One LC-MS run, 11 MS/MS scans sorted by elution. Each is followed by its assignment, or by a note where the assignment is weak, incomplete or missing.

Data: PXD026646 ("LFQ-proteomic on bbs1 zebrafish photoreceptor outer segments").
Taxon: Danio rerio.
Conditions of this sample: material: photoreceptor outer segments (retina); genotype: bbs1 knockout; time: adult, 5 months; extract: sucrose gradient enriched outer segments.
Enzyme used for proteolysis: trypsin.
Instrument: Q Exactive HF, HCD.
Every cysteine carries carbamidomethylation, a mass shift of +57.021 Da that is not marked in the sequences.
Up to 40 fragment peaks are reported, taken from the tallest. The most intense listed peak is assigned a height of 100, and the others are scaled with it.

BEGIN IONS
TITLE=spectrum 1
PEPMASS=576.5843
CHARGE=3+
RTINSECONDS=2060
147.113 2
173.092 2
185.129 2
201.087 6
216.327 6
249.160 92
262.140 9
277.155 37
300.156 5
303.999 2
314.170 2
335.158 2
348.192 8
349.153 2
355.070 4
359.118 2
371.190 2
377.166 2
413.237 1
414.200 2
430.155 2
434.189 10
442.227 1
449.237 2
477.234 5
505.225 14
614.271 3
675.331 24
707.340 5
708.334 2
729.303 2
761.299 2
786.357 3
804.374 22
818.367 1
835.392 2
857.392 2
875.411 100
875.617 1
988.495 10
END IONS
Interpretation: FSHGQGM(ox)MQMNDLSK via the M+1 peak
Reliability: favoured, 75%
Alternative assignments: FSHGQGMM(ox)QMNDLSK via the M+1 peak (outside chance, 10%); something else (outside chance, 15%)
Positional isomers that this scan does not fully resolve.
Organism: Danio rerio
Marked peaks (first sequence): 707.340 y6, 614.271 b6, 761.299 b7, 147.113 y1, 835.392 y7, 818.367 y7-NH3

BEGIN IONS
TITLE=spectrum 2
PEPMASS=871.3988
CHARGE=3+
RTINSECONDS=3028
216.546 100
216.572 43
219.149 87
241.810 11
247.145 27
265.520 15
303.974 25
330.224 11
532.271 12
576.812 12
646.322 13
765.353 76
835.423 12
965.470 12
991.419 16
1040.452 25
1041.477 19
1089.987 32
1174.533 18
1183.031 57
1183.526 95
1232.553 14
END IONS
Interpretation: FVGEVVEDEEEEEKEETEAEKK via the M+1 peak
Reliability: uncertain, 60%
Alternative assignments: something else (uncertain, 40%)
Marked peaks: 1183.526 y20++ iso1, 219.149 a2, 1183.031 y20++, 1089.987 y18++, 247.145 b2, 1040.452 y17++, 1232.553 y21++, 532.271 b5

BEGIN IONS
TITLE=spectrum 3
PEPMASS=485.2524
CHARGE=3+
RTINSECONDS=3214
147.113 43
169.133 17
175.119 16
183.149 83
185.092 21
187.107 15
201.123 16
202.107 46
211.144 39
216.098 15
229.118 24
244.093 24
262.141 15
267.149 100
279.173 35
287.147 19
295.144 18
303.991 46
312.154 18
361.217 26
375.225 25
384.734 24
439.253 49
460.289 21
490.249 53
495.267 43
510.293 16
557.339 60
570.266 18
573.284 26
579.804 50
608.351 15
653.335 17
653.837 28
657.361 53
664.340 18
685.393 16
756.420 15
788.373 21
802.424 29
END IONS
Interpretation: FFNELGHLPNHK via the M+1 peak
Reliability: secure, 99%
Modified residues: none
Organism: Danio rerio
Marked peaks: 267.149 a2, 579.804 y10++, 495.267 y4, 147.113 y1, 802.424 y7, 653.837 y11++ iso1, 295.144 b2, 653.335 y11++, 608.351 y5

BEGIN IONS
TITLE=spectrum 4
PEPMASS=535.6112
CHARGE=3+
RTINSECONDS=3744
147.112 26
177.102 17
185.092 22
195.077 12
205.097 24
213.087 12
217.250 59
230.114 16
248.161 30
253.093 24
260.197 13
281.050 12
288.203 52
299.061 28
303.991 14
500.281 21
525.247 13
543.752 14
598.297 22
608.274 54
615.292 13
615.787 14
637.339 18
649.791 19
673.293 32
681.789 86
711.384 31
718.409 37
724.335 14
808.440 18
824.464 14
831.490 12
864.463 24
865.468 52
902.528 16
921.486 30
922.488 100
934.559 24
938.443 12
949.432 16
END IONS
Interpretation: TQDDLEALTNDIKK via the M+1 peak
Reliability: probable, 90%
Modified residues: none
Organism: Danio rerio
Marked peaks: 718.409 y6, 147.112 y1, 902.528 y8, 230.114 b2, 831.490 y7, 213.087 b2-NH3

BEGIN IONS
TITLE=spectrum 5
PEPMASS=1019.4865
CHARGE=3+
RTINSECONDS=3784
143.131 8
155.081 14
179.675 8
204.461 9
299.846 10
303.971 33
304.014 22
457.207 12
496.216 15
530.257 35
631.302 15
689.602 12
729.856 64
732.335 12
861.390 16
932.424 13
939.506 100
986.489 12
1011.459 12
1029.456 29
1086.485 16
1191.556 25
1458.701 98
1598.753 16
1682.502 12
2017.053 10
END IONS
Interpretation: QAQNASSN(deam)GAVGPSSQIPGLSATAETTPEER
Reliability: favoured, 65%
Alternative assignments: QAQN(deam)ASSNGAVGPSSQIPGLSATAETTPEER (outside chance, 10%); Q(deam)AQNASSNGAVGPSSQIPGLSATAETTPEER (outside chance, 10%); something else (outside chance, 15%)
Positional isomers that this scan does not fully resolve.
Organism: Danio rerio
Marked peaks (first sequence): 1458.701 y14, 729.856 y14++, 530.257 y4, 1029.456 b11, 1191.556 y11, 1086.485 b12, 1598.753 b17, 861.390 y7, 631.302 y5, 496.216 b5-NH3, 155.081 int(GP), 932.424 y8, 1011.459 b11-H2O

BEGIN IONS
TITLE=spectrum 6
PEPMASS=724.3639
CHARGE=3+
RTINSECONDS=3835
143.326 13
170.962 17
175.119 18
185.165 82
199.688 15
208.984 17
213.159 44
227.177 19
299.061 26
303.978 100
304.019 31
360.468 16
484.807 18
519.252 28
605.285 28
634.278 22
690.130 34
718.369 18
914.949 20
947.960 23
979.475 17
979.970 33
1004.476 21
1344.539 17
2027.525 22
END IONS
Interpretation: VLEGM(ox)AVVHTIELQDTNER via the M+1 peak
Reliability: probable, 90%
Modified residues: oxidation on M5
Organism: Danio rerio
Marked peaks: 185.165 a2, 213.159 b2, 979.970 y17++ iso1, 519.252 y4, 634.278 y5, 1004.476 y8, 914.949 y16++, 718.369 precursor-NH3+++, 175.119 y1, 979.475 y17++

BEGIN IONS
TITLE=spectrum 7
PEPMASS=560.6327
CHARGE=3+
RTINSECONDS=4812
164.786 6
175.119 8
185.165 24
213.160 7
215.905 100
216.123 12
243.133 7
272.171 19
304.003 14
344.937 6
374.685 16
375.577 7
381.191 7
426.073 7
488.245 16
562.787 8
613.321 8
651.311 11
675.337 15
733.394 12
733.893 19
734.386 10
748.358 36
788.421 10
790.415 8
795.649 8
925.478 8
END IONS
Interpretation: GTLQLIYAAPYSEPR via the M+1 peak
Reliability: probable, 90%
Modified residues: none
Organism: Danio rerio
Marked peaks: 748.358 y6, 272.171 y2, 374.685 y6++, 488.245 y4, 651.311 y5, 175.119 y1

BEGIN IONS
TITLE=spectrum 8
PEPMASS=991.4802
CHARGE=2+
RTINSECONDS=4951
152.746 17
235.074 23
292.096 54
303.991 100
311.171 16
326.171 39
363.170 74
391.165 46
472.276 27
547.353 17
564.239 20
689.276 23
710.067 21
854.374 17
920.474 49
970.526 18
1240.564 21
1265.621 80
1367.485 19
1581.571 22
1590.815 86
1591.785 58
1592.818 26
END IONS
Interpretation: SM(ox)GVPEVPEESLITDYAK via the M+1 peak
Reliability: uncertain, 60%
Alternative assignments: something else (uncertain, 40%)
Marked peaks: 1265.621 y11, 363.170 a4, 292.096 b3, 391.165 b4, 326.171 int(VPE), 235.074 b2

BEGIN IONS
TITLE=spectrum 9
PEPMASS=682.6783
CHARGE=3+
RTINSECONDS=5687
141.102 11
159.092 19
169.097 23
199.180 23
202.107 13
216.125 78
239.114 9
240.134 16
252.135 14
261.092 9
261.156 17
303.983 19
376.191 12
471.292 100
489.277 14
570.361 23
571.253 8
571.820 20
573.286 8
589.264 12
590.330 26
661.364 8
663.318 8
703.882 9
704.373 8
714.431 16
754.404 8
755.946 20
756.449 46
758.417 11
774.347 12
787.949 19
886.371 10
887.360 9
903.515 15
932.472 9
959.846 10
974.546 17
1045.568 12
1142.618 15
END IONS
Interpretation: QTVMEGQEPAAFWVPLGGK via the M+1 peak
Reliability: secure, 99%
Modified residues: none
Organism: Danio rerio
Marked peaks: 471.292 y5, 756.449 y7, 169.097 int(PA), 570.361 y6, 571.820 y11++, 159.092 imm. W, 261.156 y3, 974.546 y9, 240.134 int(PAA), 903.515 y8, 589.264 b5, 774.347 b7, 141.102 int(PA-CO), 886.371 b8-NH3, 261.092 int(ME), 573.286 int(PAAFW), 571.253 b5-H2O

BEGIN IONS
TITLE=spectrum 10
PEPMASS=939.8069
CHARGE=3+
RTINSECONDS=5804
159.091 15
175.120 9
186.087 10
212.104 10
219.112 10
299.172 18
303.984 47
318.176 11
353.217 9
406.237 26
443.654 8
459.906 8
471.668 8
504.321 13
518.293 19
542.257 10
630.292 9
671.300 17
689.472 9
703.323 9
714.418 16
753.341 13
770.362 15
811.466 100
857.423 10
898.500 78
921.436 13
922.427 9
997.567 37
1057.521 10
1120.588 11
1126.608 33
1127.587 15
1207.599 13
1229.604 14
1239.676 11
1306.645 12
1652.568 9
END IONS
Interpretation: NALNEEVSSLDSFGNLEVSPPVTVNGK via the M+1 peak
Reliability: secure, 98%
Modified residues: none
Organism: Danio rerio
Marked peaks: 811.466 y8, 898.500 y9, 997.567 y10, 1126.608 y11, 406.237 y8++, 518.293 y5, 299.172 b3, 671.300 b6, 714.418 y7, 770.362 b7, 753.341 b7-NH3, 318.176 y3, 1057.521 b10, 186.087 b2, 542.257 b5

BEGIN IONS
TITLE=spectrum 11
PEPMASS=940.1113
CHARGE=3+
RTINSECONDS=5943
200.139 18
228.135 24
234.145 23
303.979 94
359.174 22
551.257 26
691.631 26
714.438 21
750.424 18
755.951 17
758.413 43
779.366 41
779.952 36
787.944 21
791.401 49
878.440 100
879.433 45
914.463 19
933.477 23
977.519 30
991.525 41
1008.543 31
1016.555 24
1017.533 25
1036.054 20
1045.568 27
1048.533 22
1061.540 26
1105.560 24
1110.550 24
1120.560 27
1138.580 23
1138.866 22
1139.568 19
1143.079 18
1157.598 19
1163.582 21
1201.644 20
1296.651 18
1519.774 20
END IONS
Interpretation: TPVPTGDVFFTETFDDGSLGSWQVSK via the M+1 peak
Reliability: probable, 90%
Modified residues: none
Organism: Danio rerio
Marked peaks: 791.401 y7, 991.525 y9, 1061.540 b10, 234.145 y2, 1048.533 y10, 1163.582 y11, 914.463 b9